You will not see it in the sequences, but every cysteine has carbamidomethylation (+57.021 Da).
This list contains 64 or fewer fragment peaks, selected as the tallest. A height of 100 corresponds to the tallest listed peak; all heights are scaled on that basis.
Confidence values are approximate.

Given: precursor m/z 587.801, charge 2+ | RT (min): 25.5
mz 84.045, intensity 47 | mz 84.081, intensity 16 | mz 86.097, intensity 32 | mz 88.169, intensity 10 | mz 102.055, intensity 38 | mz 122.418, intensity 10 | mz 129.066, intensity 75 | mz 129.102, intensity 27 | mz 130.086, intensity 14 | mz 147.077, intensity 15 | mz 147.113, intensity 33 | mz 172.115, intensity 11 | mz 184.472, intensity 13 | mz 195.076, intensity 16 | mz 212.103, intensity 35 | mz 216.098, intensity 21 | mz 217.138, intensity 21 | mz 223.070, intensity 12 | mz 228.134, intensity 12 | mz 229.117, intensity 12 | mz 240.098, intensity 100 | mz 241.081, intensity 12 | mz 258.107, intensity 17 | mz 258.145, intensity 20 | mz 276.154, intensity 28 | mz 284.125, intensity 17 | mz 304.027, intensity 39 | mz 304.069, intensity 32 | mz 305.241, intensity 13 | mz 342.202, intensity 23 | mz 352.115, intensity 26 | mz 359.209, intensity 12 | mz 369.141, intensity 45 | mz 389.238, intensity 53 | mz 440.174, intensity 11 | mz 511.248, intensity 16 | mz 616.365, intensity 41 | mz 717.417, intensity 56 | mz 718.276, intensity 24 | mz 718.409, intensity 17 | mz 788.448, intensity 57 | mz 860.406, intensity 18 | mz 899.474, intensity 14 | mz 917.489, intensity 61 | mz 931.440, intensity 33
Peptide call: EQEATNILEK [99%]
Formula: C49H83N13O20
Monoisotopic mass: 1173.5877 Da
Share of listed intensity explained: 61%
Bonds covered: 7 of 9
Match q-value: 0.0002
Organism: Toxoplasma gondii
Measured neutral mass: 1173.587 Da
Stretches of unproven order: E1-Q2, N6-I7
Assigned peaks: b2-H2O (240.10) | y8 (917.49) | y7 (788.45) | y6 (717.42) | y3 (389.24) | immonium E-H2O (84.05) | b3-H2O (369.14) | y5 (616.37) | a1 (102.06) | y1 (147.11) | immonium L/I (86.10) | y2 (276.15) | y1-H2O (129.10) | internal TN (216.10) | y2-H2O (258.15) | b2 (258.11) | immonium K-NH3 (84.08) | y8-H2O (899.47) | y1-NH3 (130.09) | internal NI (228.13) | b2-NH3 (241.08) | y6^2 (359.21) | b4-H2O (440.17)

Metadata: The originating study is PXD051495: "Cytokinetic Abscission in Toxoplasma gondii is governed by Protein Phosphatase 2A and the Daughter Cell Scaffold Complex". Source organism: Toxoplasma gondii. Proteolytic enzyme: trypsin. Spectrometer: Q Exactive HF.